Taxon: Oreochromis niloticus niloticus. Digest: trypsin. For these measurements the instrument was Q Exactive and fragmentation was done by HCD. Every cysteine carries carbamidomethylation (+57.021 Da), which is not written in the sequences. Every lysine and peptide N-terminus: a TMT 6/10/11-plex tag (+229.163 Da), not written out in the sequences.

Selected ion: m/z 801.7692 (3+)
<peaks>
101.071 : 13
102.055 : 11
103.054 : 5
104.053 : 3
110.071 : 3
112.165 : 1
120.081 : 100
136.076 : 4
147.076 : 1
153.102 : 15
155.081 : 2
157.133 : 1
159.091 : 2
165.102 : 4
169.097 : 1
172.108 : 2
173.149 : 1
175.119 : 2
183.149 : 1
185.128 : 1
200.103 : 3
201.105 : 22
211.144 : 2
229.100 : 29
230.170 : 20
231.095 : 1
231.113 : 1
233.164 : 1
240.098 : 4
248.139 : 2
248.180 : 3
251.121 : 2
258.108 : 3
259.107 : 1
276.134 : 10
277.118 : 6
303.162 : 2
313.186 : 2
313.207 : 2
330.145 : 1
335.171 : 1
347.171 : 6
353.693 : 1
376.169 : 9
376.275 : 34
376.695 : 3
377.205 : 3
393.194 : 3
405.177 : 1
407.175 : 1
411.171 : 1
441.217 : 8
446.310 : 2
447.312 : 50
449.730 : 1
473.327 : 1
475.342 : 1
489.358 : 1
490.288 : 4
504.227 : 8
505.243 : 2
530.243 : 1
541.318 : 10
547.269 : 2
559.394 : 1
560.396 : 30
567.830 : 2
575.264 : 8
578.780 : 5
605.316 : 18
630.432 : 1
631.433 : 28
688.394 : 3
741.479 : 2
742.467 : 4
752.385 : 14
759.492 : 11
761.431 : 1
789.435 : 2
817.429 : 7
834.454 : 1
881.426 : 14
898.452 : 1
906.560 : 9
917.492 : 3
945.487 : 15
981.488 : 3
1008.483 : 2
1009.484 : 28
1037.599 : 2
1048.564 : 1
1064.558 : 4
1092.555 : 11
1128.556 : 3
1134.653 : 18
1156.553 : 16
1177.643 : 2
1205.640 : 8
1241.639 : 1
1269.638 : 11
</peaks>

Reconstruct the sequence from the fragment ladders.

Neutral mass 2402.286 Da (precursor m/z 801.7692, 3+).

From a start of water plus a proton (19.018), the y ions read from the C-terminal end:
y1 376.275: +357.257 = K(+229.16)
y2 447.312: +71.037 = A
y3 560.396: +113.084 = L/I
y4 631.433: +71.037 = A
y5 759.492: +128.059 = Q
y6 906.560: +147.068 = F
y7 1037.599: +131.039 = M
y8 1134.653: +97.054 = P
Step from the last y ion to MH+: 1268.64 = a gap of unknown composition

The b series is read from the N-terminus and starts from a proton (1.007):
b1 377.205: +376.198 = M(+15.99) with the terminal +229.16
b2 490.288: +113.083 = L/I
b3 605.316: +115.028 = D
b4 752.385: +147.069 = F
b5 881.426: +129.041 = E
b6 1009.484: +128.058 = Q
b7 1156.553: +147.069 = F
b8 1269.638: +113.085 = L/I

The peptide in the match is M[Oxidation]LDFEQFLPMFQAIAK, at 2402.278 Da by calculation. The ladders do not distinguish L from I.

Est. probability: 99%
What each peak is:
101.071  imm. Q
102.055  imm. E
104.053  imm. M
120.081  imm. F
157.133  internal-AI-CO
172.108  internal-QA-CO
183.149  internal-LP-CO
185.128  internal-AI
200.103  internal-QA
201.105  internal-PM-CO
211.144  internal-LP
229.100  internal-PM
230.170  intact tag
240.098  internal-EQ-H2O
248.139  internal-QF-CO
258.108  internal-EQ
259.107  internal-FE-H2O
276.134  internal-QF
277.118  internal-FE
313.186  internal-QAI
347.171  internal-FQA
376.169  internal-PMF
376.275  y1+
377.205  b1+
405.177  internal-FEQ
407.175  internal-MFQ
447.312  y2+
490.288  b2+
504.227  internal-PMFQ
541.318  b3-CH4SO+
560.396  y3+
567.830  y8++
575.264  internal-PMFQA
605.316  b3+
631.433  y4+
742.467  y5-NH3+
752.385  b4+
759.492  y5+
817.429  b5-CH4SO+
881.426  b5+
906.560  y6+
945.487  b6-CH4SO+
981.488  a6+
1009.484  b6+
1037.599  y7+
1092.555  b7-CH4SO+
1128.556  a7+
1134.653  y8+
1156.553  b7+
1205.640  b8-CH4SO+
1241.639  a8+
1269.638  b8+